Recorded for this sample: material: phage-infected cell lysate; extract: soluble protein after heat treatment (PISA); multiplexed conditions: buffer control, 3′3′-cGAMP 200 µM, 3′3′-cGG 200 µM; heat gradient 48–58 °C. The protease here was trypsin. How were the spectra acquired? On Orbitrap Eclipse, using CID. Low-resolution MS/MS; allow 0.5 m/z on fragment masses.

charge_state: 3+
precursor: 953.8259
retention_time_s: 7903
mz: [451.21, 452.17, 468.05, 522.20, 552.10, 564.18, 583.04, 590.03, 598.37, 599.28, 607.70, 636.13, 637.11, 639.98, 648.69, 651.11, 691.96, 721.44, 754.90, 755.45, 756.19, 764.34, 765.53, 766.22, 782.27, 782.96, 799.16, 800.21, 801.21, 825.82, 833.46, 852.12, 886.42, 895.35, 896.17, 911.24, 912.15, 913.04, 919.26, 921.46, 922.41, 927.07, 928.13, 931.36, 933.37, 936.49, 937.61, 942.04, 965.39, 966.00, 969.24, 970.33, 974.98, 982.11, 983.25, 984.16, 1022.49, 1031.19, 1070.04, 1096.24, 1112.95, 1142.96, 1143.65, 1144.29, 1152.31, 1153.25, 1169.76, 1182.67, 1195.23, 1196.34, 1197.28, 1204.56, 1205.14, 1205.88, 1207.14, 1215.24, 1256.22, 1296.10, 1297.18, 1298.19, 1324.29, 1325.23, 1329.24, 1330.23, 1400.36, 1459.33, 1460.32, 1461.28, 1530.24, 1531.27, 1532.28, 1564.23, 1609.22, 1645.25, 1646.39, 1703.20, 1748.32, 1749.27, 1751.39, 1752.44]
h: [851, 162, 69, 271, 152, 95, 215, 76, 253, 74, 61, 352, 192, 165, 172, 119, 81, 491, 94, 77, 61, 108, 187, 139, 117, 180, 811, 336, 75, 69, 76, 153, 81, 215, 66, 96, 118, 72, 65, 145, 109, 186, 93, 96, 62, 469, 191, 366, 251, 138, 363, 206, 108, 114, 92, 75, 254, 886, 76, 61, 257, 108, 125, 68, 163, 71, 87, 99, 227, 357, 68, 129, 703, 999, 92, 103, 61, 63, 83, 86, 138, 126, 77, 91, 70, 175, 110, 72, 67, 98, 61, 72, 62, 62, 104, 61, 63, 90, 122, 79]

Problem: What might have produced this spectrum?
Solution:
- [+304.2071]-DYSLQANVTYADGSTGIYNAK[+304.2071]	confident

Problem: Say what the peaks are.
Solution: 451.21 y1; 452.17 y1 M+1; 522.20 y2; 583.04 b2; 607.70 y9(2+); 636.13 y3; 637.11 y3 M+1; 721.44 b10-H2O(2+); 765.53 b11(2+); 782.27 y12(2+) or y4-NH3; 799.16 y4; 800.21 y4 M+1; 852.12 b13(2+); 886.42 b14-H2O(2+); 895.35 b14(2+) or y5-NH3; 911.24 b5; 912.15 y5; 913.04 y5 M+1; 965.39 b16-H2O(2+) or b6-NH3; 969.24 y6; 970.33 y6 M+1; 974.98 y16(2+); 982.11 b6; 1031.19 b17(2+); 1096.24 b7; 1169.76 b19(2+); 1195.23 b8; 1205.14 b20(2+); 1400.36 y11; 1459.33 b10; 1460.32 b10 M+1

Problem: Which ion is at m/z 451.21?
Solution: The signal at m/z 451.21 is annotated y1: the last residue (K), charge 1+.

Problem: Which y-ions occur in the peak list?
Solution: y1, y2, y3, y4, y5, y6, y9, y11 and y16.

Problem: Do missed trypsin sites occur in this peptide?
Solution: None present.